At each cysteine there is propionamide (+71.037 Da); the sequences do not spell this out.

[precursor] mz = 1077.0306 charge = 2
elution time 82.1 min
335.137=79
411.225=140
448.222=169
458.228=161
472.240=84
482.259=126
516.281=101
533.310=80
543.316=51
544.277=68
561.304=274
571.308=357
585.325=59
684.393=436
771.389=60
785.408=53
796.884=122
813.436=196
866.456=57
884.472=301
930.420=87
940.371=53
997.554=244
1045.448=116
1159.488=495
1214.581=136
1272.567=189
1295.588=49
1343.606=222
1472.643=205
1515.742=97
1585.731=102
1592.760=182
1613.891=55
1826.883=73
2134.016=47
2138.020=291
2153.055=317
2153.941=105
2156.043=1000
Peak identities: y11 1295.588, y14 +PSI 1592.760, y14++ 796.884, b3 +GYN 335.137, b4 +L 448.222, b5 +L 561.304, b5-NH3 544.277, a5 533.310, precursor 2153.055
Call: GYNLLPSITDVTM(ox)ENNLSR, probability 0.60

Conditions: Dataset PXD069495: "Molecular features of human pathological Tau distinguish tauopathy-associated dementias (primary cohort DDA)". Taxonomy: Homo sapiens. Recorded for this sample: material: cerebral cortex; clinical group: chronic traumatic encephalopathy; extract: sarkosyl-insoluble fraction. The proteins had been digested by trypsin. Which instrument? timsTOF Pro.